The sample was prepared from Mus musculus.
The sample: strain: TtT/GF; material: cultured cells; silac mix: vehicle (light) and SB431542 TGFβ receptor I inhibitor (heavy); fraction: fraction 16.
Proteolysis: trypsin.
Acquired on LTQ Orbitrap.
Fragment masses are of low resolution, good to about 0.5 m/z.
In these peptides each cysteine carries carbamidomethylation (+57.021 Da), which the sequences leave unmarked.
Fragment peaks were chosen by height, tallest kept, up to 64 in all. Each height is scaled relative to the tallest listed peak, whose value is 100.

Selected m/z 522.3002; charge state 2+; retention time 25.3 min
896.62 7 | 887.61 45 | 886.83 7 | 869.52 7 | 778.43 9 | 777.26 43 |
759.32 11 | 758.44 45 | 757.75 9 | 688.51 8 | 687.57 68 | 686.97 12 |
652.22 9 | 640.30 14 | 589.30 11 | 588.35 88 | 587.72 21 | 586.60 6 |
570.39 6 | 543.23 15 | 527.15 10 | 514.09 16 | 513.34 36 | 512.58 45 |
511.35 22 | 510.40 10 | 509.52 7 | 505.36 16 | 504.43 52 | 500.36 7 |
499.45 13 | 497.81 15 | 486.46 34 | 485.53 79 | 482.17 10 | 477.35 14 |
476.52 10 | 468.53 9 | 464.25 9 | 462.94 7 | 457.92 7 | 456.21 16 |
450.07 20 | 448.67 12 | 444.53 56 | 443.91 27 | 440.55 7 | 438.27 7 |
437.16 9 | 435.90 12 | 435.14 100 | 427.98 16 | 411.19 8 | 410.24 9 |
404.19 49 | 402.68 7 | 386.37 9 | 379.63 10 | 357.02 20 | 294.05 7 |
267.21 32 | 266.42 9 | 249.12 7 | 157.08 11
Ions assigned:
- b2+, 157.08
- y3-H2O+, 249.12
- y3+, 267.21
- b4+, 357.02
- y4+, 404.19
- y9++, 444.53
- b5+, 456.21
- b6+, 527.15
- y6-H2O+, 570.39
- y6+, 588.35
- y6+ isotope, 589.30
- b7+, 640.30
- y7+, 687.57
- y7+ isotope, 688.51
- y8+, 758.44
- b8+, 777.26
- b8+ isotope, 778.43
- y9-H2O+, 869.52
- y9+, 887.61
Likeliest peptide: GVEAVAIHGGK(+6.02) - 99%
PTMs: a heavy SILAC label on K11
Precursor error: -0.8 ppm
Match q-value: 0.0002
Protein match: Probable ATP-dependent RNA helicase DDX41 (Ddx41, Q91VN6)
Residues: 456-466
Protein's organism: Mus musculus
Neutral mass: 1042.586 Da